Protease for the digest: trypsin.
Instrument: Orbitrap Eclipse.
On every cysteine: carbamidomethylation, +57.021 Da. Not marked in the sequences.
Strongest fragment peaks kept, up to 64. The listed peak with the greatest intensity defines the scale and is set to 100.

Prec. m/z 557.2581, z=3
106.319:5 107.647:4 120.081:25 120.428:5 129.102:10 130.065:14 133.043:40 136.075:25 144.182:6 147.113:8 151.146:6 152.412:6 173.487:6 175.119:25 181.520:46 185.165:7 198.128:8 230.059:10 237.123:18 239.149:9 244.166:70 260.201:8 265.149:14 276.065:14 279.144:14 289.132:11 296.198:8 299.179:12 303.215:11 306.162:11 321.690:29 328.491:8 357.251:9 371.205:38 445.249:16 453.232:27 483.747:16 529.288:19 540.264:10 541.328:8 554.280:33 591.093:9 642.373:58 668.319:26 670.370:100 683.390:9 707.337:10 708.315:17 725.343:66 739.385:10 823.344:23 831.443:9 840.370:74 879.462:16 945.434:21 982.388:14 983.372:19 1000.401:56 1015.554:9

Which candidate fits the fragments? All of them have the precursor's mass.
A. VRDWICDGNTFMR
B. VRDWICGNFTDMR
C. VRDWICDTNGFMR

Answer: A
Matched b and y ions by option: 12 for A, 7 for B and 10 for C.

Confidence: 99%
Peaks accounted for: {"y1": 175.12, "y2": 306.16, "y3": 453.23, "y4": 554.28, "y5": 668.32, "y6": 725.34, "y7": 840.37, "y8": 1000.40, "b3": 371.21, "b4^2": 279.14, "b5": 670.37, "b7": 945.43, "y2-NH3": 289.13, "y6-H2O": 707.34, "y6-NH3": 708.32, "y7-NH3": 823.34, "y8-H2O": 982.39, "y8-NH3": 983.37, "b2-NH3": 239.15, "b2-NH3^2": 120.08, "b4-NH3": 540.26, "a5": 642.37, "int(CD)": 276.07, "imm. C(cam)": 133.04}